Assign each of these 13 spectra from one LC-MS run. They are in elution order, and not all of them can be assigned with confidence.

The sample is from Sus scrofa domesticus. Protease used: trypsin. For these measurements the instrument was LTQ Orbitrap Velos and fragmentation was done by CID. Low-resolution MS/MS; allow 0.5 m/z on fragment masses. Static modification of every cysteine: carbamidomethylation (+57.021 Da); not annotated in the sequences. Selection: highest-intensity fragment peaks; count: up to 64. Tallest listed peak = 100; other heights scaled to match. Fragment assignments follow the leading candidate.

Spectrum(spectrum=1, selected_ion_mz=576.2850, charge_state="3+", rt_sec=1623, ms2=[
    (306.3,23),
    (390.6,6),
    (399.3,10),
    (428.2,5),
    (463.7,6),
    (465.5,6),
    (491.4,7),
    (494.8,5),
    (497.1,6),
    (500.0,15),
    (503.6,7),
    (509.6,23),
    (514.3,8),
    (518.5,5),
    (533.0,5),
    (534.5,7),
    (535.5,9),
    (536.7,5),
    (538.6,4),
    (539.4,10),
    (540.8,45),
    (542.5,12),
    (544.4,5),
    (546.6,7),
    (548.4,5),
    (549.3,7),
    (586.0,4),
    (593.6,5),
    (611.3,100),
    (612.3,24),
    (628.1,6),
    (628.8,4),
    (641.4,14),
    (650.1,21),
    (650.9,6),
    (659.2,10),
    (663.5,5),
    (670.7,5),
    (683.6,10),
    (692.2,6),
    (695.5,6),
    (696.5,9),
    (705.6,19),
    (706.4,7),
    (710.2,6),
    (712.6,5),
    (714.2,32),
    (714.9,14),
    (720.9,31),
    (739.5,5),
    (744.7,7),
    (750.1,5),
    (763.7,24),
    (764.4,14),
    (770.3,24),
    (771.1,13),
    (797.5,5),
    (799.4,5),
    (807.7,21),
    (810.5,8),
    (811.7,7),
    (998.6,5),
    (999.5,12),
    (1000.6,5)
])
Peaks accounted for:
y4	514.3
y5	611.3
y5++	306.3
y6	710.2
y7	797.5
y12++	650.1
y13++	714.2
y14++	763.7
y15++	807.7
b4	428.2
y12-H2O++	641.4
b10-H2O	999.5
y3 or y7++	399.3
b10++ or y14+++	509.6
y5 isotope	612.3
b10-H2O isotope	1000.6
Possible sequences:
1. LSVQQSSQ(deam)ASVPDSHR [45%]
2. LSVQQ(deam)SSQASVPDSHR [40%]
3. LSVQ(deam)QSSQASVPDSHR [5%]
The site of the modification is ambiguous.

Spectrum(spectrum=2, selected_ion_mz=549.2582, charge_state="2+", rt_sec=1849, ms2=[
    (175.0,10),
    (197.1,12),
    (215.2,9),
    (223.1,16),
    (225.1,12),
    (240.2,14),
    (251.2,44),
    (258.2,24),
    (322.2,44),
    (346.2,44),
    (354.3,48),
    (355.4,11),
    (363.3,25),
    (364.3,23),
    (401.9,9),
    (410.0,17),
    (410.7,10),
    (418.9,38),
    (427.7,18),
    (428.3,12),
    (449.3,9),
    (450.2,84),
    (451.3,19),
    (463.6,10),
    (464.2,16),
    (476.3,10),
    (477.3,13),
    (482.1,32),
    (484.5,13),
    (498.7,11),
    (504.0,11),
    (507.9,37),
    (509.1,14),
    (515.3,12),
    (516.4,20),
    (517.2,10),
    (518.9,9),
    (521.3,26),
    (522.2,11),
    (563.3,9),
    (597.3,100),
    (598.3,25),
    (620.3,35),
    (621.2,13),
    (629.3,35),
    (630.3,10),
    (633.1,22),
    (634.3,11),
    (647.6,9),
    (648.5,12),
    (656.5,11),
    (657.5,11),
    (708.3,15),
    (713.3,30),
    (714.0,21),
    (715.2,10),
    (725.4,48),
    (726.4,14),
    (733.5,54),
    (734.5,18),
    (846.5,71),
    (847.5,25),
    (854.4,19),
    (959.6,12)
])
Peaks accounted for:
y1	175.0
y2	322.2
y3	450.2
y4	597.3
y5	725.4
y5++	363.3
y6	854.4
y6++	427.7
y5-NH3	708.3
b2-H2O	225.1
a2	215.2
y3 isotope	451.3
y4 isotope	598.3
y5 isotope	726.4
Possible sequences:
1. ELEQFQM(ox)R as its M+1 isotope [99%]
Calculated mass: 1095.5019 Da

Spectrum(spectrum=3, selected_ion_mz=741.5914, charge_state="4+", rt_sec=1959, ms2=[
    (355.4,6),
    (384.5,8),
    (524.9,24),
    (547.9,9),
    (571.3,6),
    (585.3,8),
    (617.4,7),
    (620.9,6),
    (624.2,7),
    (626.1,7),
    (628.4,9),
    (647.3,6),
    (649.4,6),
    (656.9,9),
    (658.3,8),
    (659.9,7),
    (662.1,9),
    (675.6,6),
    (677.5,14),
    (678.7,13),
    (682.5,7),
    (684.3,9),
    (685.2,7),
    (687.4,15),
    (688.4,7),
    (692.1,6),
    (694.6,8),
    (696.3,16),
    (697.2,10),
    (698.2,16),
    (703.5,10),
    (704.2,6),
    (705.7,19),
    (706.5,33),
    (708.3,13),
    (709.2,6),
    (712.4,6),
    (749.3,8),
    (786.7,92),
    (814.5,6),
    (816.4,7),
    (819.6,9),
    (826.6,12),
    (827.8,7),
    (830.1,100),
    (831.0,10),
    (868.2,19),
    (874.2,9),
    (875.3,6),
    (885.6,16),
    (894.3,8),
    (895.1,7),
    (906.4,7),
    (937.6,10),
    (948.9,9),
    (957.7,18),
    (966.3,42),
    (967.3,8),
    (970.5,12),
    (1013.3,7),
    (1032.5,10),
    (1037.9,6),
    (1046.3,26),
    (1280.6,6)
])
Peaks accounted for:
y7	816.4
y14++	786.7
y15++	830.1
y19++	1046.3
y19+++	698.2
b6	684.3
b13++	696.3
y16-H2O++	885.6
b13-H2O++	687.4
y16++ or b17-NH3++	894.3
b18-H2O++ or y18-H2O++	957.7
b18++ or y18++	966.3
y9 or b9	1032.5
Possible sequences:
1. DVKPEDTSCGSQSPSDLQSQ(deam)DTKPDLK [35%]
2. DVKPEDTSCGSQSPSDLQ(deam)SQDTKPDLK [35%]
3. DVKPEDTSCGSQSPSDLQSQDTKPDLK as its M+1 isotope [10%]
4. DVKPEDTSCGSQ(deam)SPSDLQSQDTKPDLK [5%]
5. anything else [15%]

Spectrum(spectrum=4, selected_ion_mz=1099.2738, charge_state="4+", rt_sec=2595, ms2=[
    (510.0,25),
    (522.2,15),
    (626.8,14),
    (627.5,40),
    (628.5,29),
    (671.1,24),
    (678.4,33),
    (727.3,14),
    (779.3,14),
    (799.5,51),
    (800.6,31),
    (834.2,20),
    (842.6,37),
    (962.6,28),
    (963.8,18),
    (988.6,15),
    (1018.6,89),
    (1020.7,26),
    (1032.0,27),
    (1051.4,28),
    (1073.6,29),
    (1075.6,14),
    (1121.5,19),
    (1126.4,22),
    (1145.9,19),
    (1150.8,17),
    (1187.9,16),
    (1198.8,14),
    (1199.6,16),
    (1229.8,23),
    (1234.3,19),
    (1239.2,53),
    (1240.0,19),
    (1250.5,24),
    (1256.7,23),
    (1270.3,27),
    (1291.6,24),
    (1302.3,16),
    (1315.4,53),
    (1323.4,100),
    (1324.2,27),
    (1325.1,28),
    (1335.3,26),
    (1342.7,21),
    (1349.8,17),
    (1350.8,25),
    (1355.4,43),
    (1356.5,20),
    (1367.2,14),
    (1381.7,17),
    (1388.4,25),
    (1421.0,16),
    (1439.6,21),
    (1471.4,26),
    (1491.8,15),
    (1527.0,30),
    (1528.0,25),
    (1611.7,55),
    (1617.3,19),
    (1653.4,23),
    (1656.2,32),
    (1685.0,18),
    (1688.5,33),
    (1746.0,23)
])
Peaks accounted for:
y6	627.5
y8	799.5
y9	962.6
y13	1349.8
y24++	1355.4
y27++	1527.0
y34+++	1239.2
b5	522.2
b6	678.4
b9	1018.6
b9++	510.0
b10	1075.6
b13++	671.1
b16++	842.6
b32+++	1198.8
y21-H2O++	1150.8
y8 isotope	800.6
y9 isotope	963.8
Possible sequences:
1. AQQGHRPQN(deam)GPPALTEPM(ox)FQERPQQSDSTAQYTAPAQGVR as its M+2 isotope [80%]
2. anything else [20%]

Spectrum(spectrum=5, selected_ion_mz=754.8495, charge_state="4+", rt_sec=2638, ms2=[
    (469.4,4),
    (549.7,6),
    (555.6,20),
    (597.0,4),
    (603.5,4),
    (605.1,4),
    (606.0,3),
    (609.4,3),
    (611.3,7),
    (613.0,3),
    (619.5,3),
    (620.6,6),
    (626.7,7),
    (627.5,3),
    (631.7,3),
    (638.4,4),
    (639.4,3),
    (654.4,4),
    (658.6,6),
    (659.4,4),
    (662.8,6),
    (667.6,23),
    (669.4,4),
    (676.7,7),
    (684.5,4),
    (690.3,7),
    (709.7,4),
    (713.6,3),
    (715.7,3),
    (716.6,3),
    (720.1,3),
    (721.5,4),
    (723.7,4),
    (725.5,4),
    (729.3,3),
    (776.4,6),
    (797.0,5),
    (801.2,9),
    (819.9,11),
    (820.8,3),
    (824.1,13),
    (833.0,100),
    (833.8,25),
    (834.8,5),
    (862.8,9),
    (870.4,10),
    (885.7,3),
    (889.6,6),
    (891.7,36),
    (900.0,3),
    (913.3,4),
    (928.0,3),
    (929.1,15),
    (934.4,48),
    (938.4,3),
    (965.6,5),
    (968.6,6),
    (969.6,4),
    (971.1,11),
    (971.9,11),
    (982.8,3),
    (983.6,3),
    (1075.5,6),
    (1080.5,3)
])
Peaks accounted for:
y5	638.4
y14++	833.0
y14+++	555.6
y16++	971.1
y21+++	819.9
y22+++	862.8
y23+++	891.7
y24+++	934.4
b10	1075.5
b12-H2O++	667.6
Possible sequences:
1. NTQSQATTDKYLPSLDM(ox)HSQDTSFQR as its M+1 isotope [80%]
2. NTQSQATTDKYLPSLDMH(ox)SQDTSFQR as its M+1 isotope [5%]
3. anything else [15%]
The site of the modification is ambiguous.

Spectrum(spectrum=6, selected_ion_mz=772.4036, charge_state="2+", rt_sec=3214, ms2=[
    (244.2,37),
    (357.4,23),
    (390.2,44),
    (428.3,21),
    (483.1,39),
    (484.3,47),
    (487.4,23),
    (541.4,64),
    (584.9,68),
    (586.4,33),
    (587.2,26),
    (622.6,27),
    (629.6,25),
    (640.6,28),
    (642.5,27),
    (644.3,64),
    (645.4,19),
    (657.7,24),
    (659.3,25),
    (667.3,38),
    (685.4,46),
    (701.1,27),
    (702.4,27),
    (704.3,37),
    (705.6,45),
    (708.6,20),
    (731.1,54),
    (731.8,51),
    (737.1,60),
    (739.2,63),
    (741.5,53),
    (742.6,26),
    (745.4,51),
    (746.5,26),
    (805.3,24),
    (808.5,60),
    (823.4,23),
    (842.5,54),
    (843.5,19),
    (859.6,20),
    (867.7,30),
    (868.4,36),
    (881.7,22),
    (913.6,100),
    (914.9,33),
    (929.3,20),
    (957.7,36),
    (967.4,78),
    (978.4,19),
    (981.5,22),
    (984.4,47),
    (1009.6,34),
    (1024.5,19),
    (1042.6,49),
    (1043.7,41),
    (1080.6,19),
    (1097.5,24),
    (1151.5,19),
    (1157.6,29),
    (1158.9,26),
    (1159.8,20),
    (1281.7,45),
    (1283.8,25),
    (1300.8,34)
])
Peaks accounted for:
y2	244.2
y3	357.4
y4	428.3
y5	541.4
y6	640.6
y7	741.5
y8	842.5
y9	913.6
y10	1042.6
y11	1157.6
y12++	644.3
y10-H2O	1024.5
b5-H2O	483.1
b10-H2O	984.4
b11-H2O	1097.5
b13-H2O	1281.7
y7 isotope	742.6
y8 isotope	843.5
y10 isotope	1043.7
Possible sequences:
1. QGAEDEATTVIALPK as its M+1 isotope [99%]
Calculated mass: 1541.7937 Da

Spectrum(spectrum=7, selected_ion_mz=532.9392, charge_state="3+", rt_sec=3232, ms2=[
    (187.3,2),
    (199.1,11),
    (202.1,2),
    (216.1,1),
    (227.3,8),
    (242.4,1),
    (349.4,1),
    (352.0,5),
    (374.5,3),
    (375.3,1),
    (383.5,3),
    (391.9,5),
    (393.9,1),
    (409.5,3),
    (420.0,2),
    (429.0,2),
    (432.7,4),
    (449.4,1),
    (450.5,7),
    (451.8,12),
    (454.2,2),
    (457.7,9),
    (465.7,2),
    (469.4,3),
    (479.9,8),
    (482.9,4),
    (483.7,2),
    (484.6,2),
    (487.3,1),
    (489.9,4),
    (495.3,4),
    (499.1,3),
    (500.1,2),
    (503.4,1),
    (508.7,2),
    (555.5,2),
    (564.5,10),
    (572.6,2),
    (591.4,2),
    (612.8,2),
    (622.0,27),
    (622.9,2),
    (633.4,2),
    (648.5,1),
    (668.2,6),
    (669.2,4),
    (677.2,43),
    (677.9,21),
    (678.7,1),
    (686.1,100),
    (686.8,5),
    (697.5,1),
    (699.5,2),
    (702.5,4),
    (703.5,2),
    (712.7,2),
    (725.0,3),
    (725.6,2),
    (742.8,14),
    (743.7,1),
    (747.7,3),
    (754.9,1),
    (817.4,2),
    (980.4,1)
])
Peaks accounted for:
y8++	482.9
y9++	564.5
y10++	622.0
y11++	686.1
y11+++	457.7
y12++	742.8
b2	227.3
b5	633.4
y11-H2O+++	451.8
a2	199.1
y11-H2O++ or y11-NH3++	677.2
Possible sequences:
1. LLQDYFNGRDLN(deam)K [55%]
2. LLQDYFN(deam)GRDLNK [45%]
The site of the modification is ambiguous.

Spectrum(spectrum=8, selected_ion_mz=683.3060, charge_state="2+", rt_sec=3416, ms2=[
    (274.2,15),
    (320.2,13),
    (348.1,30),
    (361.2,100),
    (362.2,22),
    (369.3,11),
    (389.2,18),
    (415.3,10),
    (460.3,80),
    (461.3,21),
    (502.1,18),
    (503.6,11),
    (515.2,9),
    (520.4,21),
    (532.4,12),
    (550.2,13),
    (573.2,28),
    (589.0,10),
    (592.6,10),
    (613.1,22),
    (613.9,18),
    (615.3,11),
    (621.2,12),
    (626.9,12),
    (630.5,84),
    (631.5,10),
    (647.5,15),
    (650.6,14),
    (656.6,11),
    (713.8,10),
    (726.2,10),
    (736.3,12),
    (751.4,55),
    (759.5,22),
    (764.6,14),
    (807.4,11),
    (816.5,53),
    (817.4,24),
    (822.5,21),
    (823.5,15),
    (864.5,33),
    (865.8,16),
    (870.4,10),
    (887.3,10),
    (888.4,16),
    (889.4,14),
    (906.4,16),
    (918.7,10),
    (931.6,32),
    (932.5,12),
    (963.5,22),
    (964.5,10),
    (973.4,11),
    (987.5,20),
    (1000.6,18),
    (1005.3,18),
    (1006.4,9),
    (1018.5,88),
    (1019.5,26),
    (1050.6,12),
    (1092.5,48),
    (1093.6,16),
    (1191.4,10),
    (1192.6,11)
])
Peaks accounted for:
y2	361.2
y3	460.3
y4	573.2
y5	630.5
y6	759.5
y7	816.5
y8	931.6
y9	1018.5
b2	348.1
b4	550.2
b6	736.3
b8	906.4
b9	1005.3
b10	1191.4
b8-H2O	888.4
b9-H2O	987.5
a2	320.2
y2 isotope	362.2
y3 isotope	461.3
y5 isotope	631.5
y7 isotope	817.4
y8 isotope	932.5
b9 isotope	1006.4
y9 isotope	1019.5
Possible sequences:
1. W(diox)ESDGEGLVWR [90%]
Calculated mass: 1364.5997 Da

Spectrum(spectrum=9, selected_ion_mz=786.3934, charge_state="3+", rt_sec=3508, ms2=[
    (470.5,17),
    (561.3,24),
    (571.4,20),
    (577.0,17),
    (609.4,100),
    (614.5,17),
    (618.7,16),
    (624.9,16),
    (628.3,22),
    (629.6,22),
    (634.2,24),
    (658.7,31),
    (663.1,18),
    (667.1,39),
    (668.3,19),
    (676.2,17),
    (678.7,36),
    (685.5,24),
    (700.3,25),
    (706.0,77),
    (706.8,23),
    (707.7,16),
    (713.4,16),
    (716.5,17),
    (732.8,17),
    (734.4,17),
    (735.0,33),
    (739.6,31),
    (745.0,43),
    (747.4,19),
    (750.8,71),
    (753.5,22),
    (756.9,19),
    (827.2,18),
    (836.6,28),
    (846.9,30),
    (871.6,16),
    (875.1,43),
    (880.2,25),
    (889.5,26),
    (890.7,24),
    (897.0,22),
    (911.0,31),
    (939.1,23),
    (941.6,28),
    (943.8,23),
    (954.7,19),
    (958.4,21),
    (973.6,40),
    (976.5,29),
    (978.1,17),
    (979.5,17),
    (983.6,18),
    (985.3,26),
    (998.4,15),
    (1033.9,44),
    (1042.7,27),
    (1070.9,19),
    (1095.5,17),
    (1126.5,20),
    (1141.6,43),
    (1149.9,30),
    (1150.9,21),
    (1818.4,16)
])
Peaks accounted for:
y4	470.5
y5	571.4
y6	628.3
y7	685.5
y9	889.5
y10	976.5
b11++	624.9
b18++	943.8
b20++	1042.7
y9-H2O	871.6
y18-H2O++	939.1
b14-H2O++	753.5
Possible sequences:
1. LAFEGKPNYEVMSGFGGTPTPR as its M+2 isotope [75%]
2. LAFEGKPN(deam)YEVMSGFGGTPTPR as its M+1 isotope [10%]
3. anything else [15%]
Deamidation and a 13C precursor both add about 1 Da.

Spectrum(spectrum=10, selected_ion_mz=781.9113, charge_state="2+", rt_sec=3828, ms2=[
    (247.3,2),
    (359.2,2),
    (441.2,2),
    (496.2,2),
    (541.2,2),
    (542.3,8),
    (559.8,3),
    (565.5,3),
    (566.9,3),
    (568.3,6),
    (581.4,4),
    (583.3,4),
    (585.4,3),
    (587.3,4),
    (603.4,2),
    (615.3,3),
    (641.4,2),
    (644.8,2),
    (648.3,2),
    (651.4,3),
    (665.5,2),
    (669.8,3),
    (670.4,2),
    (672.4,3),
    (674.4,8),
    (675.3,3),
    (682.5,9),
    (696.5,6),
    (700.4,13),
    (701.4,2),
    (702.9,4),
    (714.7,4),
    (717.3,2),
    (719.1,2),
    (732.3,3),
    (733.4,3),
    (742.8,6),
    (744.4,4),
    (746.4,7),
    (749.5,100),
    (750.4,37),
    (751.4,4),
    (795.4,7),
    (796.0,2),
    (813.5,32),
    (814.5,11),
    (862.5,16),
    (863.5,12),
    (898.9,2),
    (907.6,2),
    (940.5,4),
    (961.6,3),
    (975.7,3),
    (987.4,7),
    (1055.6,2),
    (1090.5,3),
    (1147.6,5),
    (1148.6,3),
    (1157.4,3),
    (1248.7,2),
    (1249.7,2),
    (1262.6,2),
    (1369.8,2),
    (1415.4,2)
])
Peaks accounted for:
y7	749.5
y8	862.5
y9	975.7
y11	1147.6
y12	1248.7
y13++	674.4
b6	587.3
b7	700.4
b8	813.5
y7-NH3	732.3
b7-H2O	682.5
a7	672.4
b7 isotope	701.4
y7 isotope	750.4
b8 isotope	814.5
y11 isotope	1148.6
y12 isotope	1249.7
Possible sequences:
1. DVVTGDLLPSSAM(ox)IK as its M+1 isotope [98%]
Calculated mass: 1560.8069 Da

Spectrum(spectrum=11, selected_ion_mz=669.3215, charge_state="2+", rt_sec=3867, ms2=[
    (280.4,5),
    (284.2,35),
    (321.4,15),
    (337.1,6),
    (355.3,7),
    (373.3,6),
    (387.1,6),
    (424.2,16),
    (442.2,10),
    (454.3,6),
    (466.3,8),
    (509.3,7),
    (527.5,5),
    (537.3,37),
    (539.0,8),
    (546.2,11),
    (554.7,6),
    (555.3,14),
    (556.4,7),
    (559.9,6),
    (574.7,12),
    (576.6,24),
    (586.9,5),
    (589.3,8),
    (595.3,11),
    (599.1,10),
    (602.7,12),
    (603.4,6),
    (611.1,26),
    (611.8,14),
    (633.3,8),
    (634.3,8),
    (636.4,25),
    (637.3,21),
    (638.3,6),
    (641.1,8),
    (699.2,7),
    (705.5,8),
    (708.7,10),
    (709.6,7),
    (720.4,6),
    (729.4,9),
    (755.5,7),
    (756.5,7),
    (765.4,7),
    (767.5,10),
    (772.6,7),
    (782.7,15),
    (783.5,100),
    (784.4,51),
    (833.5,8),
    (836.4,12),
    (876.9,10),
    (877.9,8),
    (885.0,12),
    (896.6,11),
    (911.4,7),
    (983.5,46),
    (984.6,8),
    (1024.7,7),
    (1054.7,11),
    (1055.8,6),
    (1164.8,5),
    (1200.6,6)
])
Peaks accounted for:
y3	321.4
y6	783.5
y7	896.6
y8	983.5
y9	1054.7
y11++	611.8
b3	284.2
b4	355.3
b5	442.2
b6	555.3
y6-H2O	765.4
b5-H2O	424.2
b6-H2O	537.3
b7-H2O	634.3
y6 isotope	784.4
y8 isotope	984.6
y9 isotope	1055.8
Possible sequences:
1. DPAASLPFW(diox)SSK [90%]
Calculated mass: 1336.6299 Da

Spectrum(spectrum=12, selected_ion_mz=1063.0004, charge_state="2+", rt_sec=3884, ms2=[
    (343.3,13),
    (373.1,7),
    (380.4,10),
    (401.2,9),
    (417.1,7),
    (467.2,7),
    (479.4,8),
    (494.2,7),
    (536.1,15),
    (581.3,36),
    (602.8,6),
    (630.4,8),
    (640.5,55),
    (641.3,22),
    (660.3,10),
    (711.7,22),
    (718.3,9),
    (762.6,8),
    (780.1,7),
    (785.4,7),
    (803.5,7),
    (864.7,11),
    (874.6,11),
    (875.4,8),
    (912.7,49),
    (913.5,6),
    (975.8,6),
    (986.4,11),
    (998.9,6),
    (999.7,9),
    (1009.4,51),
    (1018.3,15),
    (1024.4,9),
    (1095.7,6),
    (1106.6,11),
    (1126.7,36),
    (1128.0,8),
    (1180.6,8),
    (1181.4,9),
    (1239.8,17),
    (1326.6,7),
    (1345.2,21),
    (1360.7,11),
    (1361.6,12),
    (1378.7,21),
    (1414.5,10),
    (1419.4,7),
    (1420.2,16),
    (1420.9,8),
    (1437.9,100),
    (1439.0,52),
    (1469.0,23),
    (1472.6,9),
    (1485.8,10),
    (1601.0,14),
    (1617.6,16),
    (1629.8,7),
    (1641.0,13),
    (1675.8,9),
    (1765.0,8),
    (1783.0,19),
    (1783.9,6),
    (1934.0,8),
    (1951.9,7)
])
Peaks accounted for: none made
Possible sequences: not identified

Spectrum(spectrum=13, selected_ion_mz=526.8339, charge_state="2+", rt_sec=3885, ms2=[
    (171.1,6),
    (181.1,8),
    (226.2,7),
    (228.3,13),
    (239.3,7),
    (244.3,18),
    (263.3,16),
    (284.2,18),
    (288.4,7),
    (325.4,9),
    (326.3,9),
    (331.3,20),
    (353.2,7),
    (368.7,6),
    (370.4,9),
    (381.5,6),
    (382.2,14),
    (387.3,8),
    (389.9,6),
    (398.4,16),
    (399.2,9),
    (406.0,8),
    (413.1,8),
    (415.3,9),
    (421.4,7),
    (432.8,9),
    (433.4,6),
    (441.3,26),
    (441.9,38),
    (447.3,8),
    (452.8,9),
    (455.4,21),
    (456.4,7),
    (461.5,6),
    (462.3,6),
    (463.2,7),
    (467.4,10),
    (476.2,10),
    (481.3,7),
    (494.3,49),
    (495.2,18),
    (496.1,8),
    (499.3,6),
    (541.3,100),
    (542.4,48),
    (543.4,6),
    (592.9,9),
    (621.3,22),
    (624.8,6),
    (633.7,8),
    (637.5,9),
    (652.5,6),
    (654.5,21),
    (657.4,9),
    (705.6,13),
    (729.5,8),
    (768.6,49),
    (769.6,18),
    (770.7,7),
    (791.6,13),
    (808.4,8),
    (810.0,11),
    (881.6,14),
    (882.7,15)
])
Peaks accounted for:
y2	244.3
y3	331.3
y5	541.3
y6	654.5
y7	768.6
y8	881.6
b2	171.1
b3	284.2
b4	398.4
y2-H2O	226.2
y6-NH3	637.5
b5-NH3	494.3
b8-NH3	791.6
a4	370.4
b5-NH3 isotope	495.2
y5 isotope	542.4
y7 isotope	769.6
Possible sequences:
1. GLLNLPLSPK as its M+1 isotope [99%]
Calculated mass: 1050.6437 Da